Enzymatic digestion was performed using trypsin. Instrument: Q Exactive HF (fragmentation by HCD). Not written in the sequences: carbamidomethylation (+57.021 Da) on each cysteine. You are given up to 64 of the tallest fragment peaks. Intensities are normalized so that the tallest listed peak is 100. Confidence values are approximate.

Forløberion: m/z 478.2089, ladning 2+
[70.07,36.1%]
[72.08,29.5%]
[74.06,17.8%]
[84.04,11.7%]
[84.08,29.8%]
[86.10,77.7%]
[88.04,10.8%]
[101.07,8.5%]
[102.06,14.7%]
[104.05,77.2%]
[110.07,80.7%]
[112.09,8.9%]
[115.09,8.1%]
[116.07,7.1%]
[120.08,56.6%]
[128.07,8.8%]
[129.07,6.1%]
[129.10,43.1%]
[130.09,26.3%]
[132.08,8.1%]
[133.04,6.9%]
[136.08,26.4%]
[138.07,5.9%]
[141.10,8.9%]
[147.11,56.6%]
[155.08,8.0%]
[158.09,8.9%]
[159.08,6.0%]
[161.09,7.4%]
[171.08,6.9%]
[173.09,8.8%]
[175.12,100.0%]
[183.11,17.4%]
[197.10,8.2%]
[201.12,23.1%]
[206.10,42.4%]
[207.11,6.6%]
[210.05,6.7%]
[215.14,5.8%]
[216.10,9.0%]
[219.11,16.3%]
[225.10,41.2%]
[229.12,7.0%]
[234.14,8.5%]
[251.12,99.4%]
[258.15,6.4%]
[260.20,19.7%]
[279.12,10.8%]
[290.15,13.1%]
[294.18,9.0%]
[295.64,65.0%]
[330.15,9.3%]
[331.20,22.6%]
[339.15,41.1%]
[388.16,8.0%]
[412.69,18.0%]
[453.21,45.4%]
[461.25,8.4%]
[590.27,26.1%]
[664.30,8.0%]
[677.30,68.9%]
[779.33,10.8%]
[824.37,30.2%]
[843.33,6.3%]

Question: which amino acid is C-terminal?
Residue: arginine (R).

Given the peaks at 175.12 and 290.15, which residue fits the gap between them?
Here the gap is 115.03, a match for aspartate (D) with its residue mass of 115.03.

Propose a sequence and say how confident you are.
MFSHYDR (0.99)

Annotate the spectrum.
175.12: y1; 290.15: y2; 453.21: y3; 590.27: y4; 295.64: y4²⁺; 677.30: y5; 339.15: y5²⁺; 824.37: y6; 412.69: y6²⁺; 279.12: b2; 158.09: y1-NH3; 330.15: y5-H2O²⁺; 251.12: a2; 197.10: internal-SH-CO; 225.10: internal-SH; 388.16: internal-SHY; 88.04: imm D; 104.05: imm M; 110.07: imm H; 112.09: imm R-NH3; 120.08: imm F; 136.08: imm Y

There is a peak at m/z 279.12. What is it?
At m/z 279.12 the ion is b2, which denotes the first 2 residues (MF), charge 1+.

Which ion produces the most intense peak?
The peak at m/z 175.12 is assigned to y1, which represents the last residue (R), charge 1+.